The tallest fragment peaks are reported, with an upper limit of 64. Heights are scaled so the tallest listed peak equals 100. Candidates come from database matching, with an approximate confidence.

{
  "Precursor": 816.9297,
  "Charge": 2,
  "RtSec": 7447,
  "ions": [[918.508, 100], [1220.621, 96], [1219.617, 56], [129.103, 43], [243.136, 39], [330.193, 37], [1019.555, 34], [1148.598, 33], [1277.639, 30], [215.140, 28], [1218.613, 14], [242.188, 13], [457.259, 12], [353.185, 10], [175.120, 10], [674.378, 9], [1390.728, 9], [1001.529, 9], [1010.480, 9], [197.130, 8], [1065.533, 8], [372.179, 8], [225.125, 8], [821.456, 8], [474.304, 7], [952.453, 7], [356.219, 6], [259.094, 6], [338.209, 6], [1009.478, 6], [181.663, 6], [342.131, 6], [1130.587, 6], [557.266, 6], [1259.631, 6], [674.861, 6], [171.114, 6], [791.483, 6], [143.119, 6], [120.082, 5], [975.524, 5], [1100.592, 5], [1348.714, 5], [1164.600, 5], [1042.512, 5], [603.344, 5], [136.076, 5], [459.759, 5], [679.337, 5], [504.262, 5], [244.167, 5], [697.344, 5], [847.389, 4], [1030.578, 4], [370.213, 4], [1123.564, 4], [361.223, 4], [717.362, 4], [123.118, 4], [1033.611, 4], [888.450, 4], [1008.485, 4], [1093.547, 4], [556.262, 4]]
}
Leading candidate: ELLEETPFAELSVR (99%)
Calculated mass: 1631.8407 Da; Matched intensity: 45%; Cleavages seen: 11 of 13; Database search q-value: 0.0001; Source protein: Possible transcriptional regulatory protein (Probably TetR-family) (Rv3058c, P95100); Residues: 32-45; Organism: Mycobacterium tuberculosis; Precursor neutral mass: 1631.845 Da; Residues the ladder does not order: E1-L2, S12-V13
Labelled peaks:
175.120 → y1 +R
361.223 → y3 +SV
474.304 → y4 +L
603.344 → y5 +E
674.378 → y6 +A
821.456 → y7 +F
918.508 → y8 +P
459.759 → y8^2
1019.555 → y9 +T
1148.598 → y10 +E
1277.639 → y11 +E
1390.728 → y12 +L
243.136 → b2 +EL
356.219 → b3 +L
1130.587 → y10-H2O
1259.631 → y11-H2O
225.125 → b2-H2O
338.209 → b3-H2O
697.344 → b6-H2O
215.140 → a2
259.094 → EE internal
372.179 → LEE internal
120.082 → imm F

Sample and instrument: This one is from Mycobacterium tuberculosis H37Rv. Proteolysis was carried out with trypsin. Analysis was carried out on Orbitrap Eclipse.